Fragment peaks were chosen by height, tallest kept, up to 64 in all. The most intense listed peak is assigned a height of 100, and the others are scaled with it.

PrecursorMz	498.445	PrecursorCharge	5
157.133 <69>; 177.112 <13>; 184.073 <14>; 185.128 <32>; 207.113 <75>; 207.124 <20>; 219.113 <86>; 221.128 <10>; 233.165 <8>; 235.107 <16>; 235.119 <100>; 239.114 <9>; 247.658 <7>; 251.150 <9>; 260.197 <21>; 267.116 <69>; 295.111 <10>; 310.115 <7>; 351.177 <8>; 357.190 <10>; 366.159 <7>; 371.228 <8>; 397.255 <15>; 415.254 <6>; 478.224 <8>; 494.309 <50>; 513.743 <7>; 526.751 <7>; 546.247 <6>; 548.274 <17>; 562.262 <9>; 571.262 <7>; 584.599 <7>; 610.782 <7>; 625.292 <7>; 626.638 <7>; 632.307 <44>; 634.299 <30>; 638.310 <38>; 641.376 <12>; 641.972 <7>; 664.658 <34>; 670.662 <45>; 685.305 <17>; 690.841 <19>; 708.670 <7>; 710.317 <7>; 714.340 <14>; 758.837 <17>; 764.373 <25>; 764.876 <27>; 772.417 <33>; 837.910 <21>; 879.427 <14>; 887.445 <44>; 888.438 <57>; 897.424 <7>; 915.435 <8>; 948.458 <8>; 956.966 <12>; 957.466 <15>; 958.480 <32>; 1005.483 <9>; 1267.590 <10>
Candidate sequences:
1. LAYMPHTFFIGDHAN(deam)MFPHLK (0.99)
Modifications: deamidation on N15 | Formula: C118H166N28O28S2 | Calculated monoisotopic mass: 2487.1868 Da | Intensity explained: 73% | Bonds covered: 17 of 20 | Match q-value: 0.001 | Protein match: UDP-N-acetylglucosamine--peptide N-acetylglucosaminyltransferase 110 kDa subunit (OGT, O15294) | Position in protein: 696-716 | Neutral mass: 2487.189 Da
Peak labels:
  260.20 y2
  397.26 y3
  494.31 y4
  247.66 y4^2+
  641.38 y5
  772.42 y6
  887.45 y7
  958.48 y8
  548.27 y9^2+
  1267.59 y11
  634.30 y11^2+
  690.84 y12^2+
  764.37 y13^2+
  837.91 y14^2+
  888.44 y15^2+
  956.97 y16^2+
  638.31 y16^3+
  1005.48 y17^2+
  670.66 y17^3+
  714.34 y18^3+
  185.13 b2
  625.29 y11-H2O^2+
  879.43 y15-H2O^2+
  948.46 y16-NH3^2+
  157.13 a2
  207.11 int(AY-CO)
  207.12 int(PH-CO)
  235.11 int(AY)
  235.12 int(PH)
  239.11 int(HT)
  251.15 int(HL)
  267.12 int(YM-CO)
  295.11 int(YM)
  310.12 int(GDH)
  366.16 int(MPH)
  764.88 y13^2+ isotope
  957.47 y16^2+ isotope

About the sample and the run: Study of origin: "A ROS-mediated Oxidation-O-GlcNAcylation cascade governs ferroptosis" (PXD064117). Organism: Homo sapiens. Recorded for this sample: material: gel band of OGT protein; extract: SDS-PAGE in-gel trypsin digest. The sample was digested using trypsin. The instrument in this experiment was Orbitrap Fusion Lumos; ions were fragmented by HCD.